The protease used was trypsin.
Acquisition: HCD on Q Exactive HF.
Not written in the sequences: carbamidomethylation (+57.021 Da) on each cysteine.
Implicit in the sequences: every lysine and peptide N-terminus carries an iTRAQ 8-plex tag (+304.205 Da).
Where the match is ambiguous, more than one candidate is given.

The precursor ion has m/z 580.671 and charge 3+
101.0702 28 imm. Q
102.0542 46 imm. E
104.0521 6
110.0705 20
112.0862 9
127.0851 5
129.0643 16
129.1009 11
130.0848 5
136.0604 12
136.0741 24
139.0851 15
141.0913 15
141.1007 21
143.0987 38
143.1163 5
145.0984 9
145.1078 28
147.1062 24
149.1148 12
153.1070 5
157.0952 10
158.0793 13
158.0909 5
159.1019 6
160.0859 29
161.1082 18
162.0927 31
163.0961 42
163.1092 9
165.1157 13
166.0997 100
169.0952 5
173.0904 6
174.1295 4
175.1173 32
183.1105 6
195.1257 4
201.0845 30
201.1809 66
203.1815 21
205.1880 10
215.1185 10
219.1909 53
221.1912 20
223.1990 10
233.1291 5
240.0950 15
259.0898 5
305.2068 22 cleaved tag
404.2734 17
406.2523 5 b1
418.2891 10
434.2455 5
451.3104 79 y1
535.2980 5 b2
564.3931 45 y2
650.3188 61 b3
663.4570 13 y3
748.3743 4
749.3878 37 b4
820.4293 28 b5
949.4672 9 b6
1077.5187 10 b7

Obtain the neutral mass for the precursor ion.
Using (m/z − 1.00728) × 3, the mass is 1738.991 Da.

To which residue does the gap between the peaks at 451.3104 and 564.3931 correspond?
Here the gap is 113.0827, a match for leucine or isoleucine (L/I) with its residue mass of 113.0841.

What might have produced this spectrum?
TEDVAEQVIK
Confidence: firm

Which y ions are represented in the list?
y1, y2 and y3.

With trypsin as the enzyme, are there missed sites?
Missed cleavages: none.

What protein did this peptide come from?
Surfeit locus protein 4 homolog (Surf4, O18405), residues 11 to 20.

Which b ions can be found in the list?
b1, b2, b3, b4, b5, b6 and b7.